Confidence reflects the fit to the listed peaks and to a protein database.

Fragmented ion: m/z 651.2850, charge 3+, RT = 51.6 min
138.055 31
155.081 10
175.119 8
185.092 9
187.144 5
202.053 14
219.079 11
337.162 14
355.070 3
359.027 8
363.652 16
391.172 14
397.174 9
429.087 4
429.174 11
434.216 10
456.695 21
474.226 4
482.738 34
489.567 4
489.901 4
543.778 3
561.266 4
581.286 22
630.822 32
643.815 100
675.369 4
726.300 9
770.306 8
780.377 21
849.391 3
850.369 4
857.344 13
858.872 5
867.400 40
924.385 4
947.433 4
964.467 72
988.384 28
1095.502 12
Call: AM[+15.9949]NQQHMMPSQAFQMR, 0.99
Mods: oxidation on M2
Molecular formula: C79H126N26O24S4
Mass error: +0.5 ppm
Matched intensity: 55%
Bond coverage: 9 of 15
From protein: Forkhead box protein J3 (FOXJ3, Q9UPW0)
Protein's organism: Homo sapiens
Order not fixed by the main ion series: A1-M2, N3-H6, Q11-A12, Q14-M15
Assigned peaks: [(155.081, "b(2)-CH4SO+"), (175.119, "y(1)+"), (185.092, "int(PS)"), (219.079, "b(2)+"), (363.652, "b(6)++"), (429.174, "b(7)++"), (434.216, "y(3)+"), (474.226, "y(8)-NH3++"), (482.738, "y(8)++"), (581.286, "y(4)+"), (726.300, "b(6)+"), (780.377, "y(6)+"), (849.391, "y(7)-H2O+"), (857.344, "b(7)+"), (858.872, "y(14)-NH3++"), (867.400, "y(7)+"), (924.385, "b(8)-CH4SO+"), (947.433, "y(8)-NH3+"), (964.467, "y(8)+"), (988.384, "b(8)+"), (1095.502, "y(9)+")]

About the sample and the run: The sample under study is from Homo sapiens. Cleavage enzyme: trypsin. Peptide fragmentation: HCD.